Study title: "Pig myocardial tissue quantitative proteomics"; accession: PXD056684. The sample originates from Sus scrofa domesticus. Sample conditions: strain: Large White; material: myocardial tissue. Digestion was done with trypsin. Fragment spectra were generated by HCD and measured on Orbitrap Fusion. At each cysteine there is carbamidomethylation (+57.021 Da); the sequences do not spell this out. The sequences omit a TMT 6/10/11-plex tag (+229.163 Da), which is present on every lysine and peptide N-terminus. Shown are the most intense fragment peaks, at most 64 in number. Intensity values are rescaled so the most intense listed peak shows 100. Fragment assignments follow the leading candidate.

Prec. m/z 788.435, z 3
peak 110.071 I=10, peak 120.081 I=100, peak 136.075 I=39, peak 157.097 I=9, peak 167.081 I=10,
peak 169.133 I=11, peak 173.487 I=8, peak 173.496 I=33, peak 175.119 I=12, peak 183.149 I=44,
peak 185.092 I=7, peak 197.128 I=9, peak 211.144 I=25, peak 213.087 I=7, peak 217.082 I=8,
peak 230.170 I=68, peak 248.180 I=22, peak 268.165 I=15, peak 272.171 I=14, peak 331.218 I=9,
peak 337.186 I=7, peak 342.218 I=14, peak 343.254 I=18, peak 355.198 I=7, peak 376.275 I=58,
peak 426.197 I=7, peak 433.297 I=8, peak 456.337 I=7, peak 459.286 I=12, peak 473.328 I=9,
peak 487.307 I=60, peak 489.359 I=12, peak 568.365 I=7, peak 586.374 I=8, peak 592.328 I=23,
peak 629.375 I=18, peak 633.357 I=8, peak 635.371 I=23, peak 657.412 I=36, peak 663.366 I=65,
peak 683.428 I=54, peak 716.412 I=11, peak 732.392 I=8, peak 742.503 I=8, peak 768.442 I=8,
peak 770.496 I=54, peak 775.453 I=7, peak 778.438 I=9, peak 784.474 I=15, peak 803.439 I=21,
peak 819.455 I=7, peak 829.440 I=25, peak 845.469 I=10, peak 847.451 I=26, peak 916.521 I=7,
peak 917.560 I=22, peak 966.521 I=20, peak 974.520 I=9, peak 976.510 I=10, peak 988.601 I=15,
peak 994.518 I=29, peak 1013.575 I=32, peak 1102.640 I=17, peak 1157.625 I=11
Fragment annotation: 376.275: y1 +K | 487.307: y2 +E[Dehydrated] | 586.374: y3 +V | 683.428: y4 +P | 342.218: y4^2+ | 784.474: y5 +T | 343.254: b1 +L | 456.337: b2 +L | 657.412: b4 +SN | 770.496: b5 +L | 917.560: b6 +F | 988.601: b7 +A | 1102.640: b8 +N | 568.365: y3-H2O | 742.503: a5 | 169.133: int(PV-CO) | 197.128: int(PV) | 217.082: int(DT) | 120.081: imm. F | 136.075: imm. Y | 230.170: whole tag
Sequence: LLSNLFANYAGADTPVE[Dehydrated]K
Confidence: 0.90
Mods: dehydration on E17
Chemical formula: C103[13C]8H173N23[15N]2O31
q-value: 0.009
Order not fixed by the main ion series: S3-N4, Y9-D13